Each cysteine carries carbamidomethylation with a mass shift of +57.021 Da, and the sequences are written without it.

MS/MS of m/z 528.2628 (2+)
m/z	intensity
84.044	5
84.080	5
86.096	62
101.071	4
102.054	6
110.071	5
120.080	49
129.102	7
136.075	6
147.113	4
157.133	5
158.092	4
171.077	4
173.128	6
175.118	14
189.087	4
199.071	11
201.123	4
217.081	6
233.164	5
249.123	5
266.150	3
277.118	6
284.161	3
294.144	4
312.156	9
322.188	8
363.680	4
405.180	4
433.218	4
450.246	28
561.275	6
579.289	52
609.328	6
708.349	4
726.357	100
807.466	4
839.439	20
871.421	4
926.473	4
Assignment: ESIFEQFR
Reliability: secure
Modified residues: none
Calculated monoisotopic mass: 1054.5084 Da
Precursor mass error: +2.5 ppm
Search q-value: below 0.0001
Protein match: RNA pseudouridine synthase superfamily protein (TGME49_306660, S8EVM2)
Order taken from the database: none
Assignments: y1 (175.12); y2 (322.19); y3 (450.25); y4 (579.29); y5 (726.36); y5^2 (363.68); y6 (839.44); y7 (926.47); b2 (217.08); y1-17 (158.09); y3-17 (433.22); y4-18 (561.28); y5-18 (708.35); b2-18 (199.07); b3-18 (312.16); a1 (102.05); a2 (189.09); internal SI-28 (173.13); internal SI (201.12); internal FE-28 (249.12); internal FE (277.12); Imm-E-18 (84.04); Imm-L/I (86.10); Imm-Q (101.07); Imm-F (120.08)

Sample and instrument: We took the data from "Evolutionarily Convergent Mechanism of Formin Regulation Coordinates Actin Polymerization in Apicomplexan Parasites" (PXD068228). Species of origin: Toxoplasma gondii ME49. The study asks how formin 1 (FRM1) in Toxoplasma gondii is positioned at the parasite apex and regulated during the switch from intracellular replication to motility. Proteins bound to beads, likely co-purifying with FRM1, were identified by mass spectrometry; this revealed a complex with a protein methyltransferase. Sample details: strain: ME49; extract: in-gel tryptic digest. Protein digestion was performed with trypsin. Instrument of acquisition: Orbitrap Eclipse.